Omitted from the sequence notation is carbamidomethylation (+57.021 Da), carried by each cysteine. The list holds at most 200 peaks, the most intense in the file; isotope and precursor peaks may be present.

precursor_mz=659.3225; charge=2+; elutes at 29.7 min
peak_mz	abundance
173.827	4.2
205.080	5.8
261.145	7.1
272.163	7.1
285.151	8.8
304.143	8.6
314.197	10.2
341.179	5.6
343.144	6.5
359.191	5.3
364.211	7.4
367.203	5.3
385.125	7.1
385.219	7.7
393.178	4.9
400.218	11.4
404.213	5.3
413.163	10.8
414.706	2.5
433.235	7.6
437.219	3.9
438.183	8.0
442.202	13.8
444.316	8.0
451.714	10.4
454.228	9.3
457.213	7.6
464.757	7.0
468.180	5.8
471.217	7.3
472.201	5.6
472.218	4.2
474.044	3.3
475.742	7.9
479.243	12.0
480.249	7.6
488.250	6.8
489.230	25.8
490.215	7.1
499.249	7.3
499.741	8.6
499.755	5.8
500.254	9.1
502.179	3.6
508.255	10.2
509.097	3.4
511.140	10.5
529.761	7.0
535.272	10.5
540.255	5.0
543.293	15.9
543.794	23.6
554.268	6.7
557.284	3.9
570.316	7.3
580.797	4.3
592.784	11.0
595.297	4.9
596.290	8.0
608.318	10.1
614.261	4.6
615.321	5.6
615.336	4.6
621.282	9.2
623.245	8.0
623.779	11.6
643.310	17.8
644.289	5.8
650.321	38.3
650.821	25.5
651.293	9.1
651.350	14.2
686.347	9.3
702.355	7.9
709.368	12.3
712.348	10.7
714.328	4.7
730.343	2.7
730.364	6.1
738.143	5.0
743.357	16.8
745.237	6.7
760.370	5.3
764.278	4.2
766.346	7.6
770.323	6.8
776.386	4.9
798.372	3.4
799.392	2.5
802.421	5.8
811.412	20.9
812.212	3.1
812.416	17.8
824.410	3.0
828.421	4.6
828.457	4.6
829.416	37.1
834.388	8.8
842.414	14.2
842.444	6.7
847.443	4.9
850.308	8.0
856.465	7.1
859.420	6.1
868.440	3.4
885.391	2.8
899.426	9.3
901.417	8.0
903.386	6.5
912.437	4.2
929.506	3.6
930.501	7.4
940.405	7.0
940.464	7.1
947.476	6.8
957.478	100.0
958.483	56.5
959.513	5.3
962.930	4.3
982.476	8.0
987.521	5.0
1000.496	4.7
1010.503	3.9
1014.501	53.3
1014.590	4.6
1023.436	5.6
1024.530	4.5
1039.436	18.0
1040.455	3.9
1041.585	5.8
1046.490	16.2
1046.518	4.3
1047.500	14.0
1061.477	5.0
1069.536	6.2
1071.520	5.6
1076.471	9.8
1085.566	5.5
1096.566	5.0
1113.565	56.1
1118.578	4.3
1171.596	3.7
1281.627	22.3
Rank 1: SALSFHSVQGVGE (confident, 99%)
PTMs: none | Formula: C57H88N16O20 | Calculated mass: 1316.6361 Da | Precursor mass error: -4.3 ppm | Backbone bonds with an ion: 8 of 12 | Observed mass: 1316.630 Da | Cleavage: one end was not made by the enzyme
Interpreted peaks:
205.080: y2
272.163: b3
341.179: b4-H2O
359.191: b4
471.217: y5-H2O
472.201: y5-NH3
472.218: y5-H2O+i
479.243: b9²⁺
488.250: b5-H2O
489.230: y5
499.249: b10-NH3²⁺
499.755: b10-NH3²⁺+i
557.284: b11²⁺
615.321: a6
643.310: b6
650.321: precursor-H2O²⁺
650.821: precursor-H2O²⁺+i
702.355: a7
712.348: b7-H2O
730.364: b7
811.412: b8-H2O
812.416: b8-H2O+i
829.416: b8
940.464: b9-NH3
957.478: b9
958.483: b9+i
1014.501: b10
1046.490: y10
1047.500: y10+i
1085.566: a11
1113.565: b11

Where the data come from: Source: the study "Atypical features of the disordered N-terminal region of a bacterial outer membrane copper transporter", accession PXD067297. Sampled organism(s): Caulobacter vibrioides NA1000. Sample conditions: strain: NA1000; medium: PYE. The peptides result from digestion with trypsin. The experiment used timsTOF Pro as its mass spectrometer.